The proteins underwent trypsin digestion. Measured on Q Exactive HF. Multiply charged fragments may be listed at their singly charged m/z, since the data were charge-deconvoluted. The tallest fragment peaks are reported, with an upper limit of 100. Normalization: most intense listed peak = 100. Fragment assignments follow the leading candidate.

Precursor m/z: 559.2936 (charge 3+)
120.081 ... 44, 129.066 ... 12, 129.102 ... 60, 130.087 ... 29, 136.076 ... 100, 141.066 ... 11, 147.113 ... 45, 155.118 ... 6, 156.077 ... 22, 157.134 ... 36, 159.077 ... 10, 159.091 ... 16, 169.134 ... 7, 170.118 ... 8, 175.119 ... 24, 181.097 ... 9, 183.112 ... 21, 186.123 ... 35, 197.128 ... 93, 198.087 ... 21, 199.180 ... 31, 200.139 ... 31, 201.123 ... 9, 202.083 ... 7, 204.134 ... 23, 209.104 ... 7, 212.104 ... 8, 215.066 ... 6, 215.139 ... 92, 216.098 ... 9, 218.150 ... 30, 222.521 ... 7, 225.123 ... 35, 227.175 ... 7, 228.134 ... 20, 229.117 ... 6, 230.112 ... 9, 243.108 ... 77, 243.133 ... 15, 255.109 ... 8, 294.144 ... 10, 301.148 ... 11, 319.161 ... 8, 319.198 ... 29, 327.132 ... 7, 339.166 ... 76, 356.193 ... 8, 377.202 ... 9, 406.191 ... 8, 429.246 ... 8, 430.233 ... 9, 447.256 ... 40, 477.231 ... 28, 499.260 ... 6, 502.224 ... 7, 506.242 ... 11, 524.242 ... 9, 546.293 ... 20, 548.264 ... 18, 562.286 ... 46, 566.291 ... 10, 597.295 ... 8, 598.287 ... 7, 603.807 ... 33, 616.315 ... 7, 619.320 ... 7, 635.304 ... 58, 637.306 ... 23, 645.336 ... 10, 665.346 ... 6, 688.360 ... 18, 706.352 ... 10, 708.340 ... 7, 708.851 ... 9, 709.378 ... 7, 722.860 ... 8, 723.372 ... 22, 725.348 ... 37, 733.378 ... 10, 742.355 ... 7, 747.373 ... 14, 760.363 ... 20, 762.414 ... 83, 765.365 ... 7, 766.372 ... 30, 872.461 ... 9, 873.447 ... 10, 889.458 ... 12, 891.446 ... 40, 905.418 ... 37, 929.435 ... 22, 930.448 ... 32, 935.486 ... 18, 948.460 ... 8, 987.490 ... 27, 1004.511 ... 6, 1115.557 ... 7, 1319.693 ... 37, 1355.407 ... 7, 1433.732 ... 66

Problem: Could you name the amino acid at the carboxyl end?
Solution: Lysine, K.

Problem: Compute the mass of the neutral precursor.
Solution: Neutral mass = 3 × (m/z − 1.00728) = 1674.859 Da.

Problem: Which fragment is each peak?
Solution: [(129.102, "y1-H2O"), (130.087, "y1-NH3"), (136.076, "imm. Y"), (147.113, "y1"), (200.139, "y2-H2O"), (201.123, "y2-NH3"), (215.139, "a2"), (218.150, "y2"), (225.123, "b2-H2O"), (243.133, "b2"), (301.148, "internal QTA"), (319.198, "y3"), (339.166, "b3-H2O"), (429.246, "y4-H2O"), (430.233, "y4-NH3"), (447.256, "y4"), (499.260, "internal NLDR"), (546.293, "y9(2+)"), (562.286, "y5"), (603.807, "y10(2+)"), (708.851, "y12-NH3(2+)"), (723.372, "b6-H2O"), (725.348, "y6"), (935.486, "y8"), (1319.693, "y11"), (1433.732, "y12")]

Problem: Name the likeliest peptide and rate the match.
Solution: ELNLDRPIYN(deam)QTAK [almost certain]

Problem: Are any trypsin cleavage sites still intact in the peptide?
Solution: Zero missed sites.